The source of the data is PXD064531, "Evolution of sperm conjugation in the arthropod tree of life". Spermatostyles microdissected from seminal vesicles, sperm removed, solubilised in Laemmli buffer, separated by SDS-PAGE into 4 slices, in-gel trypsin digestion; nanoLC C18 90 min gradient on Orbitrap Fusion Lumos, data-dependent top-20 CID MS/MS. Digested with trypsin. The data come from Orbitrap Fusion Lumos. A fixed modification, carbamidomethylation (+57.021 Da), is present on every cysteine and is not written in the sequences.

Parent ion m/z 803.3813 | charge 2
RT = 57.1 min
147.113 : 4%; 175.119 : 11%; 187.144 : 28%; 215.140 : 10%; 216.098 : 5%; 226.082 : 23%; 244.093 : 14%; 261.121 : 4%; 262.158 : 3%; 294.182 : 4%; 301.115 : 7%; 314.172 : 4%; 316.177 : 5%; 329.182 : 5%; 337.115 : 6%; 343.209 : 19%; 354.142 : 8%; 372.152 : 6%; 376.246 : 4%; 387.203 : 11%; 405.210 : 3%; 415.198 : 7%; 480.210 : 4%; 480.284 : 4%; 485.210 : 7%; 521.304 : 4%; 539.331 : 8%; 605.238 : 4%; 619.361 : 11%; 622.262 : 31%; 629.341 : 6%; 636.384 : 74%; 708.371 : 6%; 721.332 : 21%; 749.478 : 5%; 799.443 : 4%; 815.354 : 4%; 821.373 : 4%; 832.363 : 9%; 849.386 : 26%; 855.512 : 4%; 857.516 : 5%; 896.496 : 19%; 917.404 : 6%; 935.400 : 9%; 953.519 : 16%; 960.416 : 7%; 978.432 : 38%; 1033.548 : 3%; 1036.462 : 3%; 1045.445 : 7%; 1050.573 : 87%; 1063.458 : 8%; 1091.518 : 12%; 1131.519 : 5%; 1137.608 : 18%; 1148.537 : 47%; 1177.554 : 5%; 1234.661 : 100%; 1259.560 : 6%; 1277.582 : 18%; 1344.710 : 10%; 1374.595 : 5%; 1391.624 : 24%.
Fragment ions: y10 = 1148.537, y8 = 978.432, y5 = 622.262, a2 = 187.144, y7 = 849.386, y12 = 1391.624, y6 = 721.332, y11 = 1277.582, y9 = 1091.518, y3-H2O = 387.203, y1 = 175.119, b2 = 215.140, y7-NH3 = 832.363, internal NEG = 301.115, y8-H2O = 960.416, y11-H2O = 1259.560, y12-NH3 = 1374.595, y10-NH3 = 1131.519, b3 = 329.182, y5-NH3 = 605.238, y3 = 405.210
Plausible peptides:
1) TLNEGLEQVGCTER: 99%
Theoretical neutral mass: 1604.7464 Da
Share of listed intensity explained: 37%
Backbone bonds with an ion: 10 of 13
Source protein: CHK kinase-like domain-containing protein (g.38513, A0A1B6F250)
Measured neutral mass: 1604.748 Da
Residues the ladder does not order: T1-L2, G10-C11, T12-E13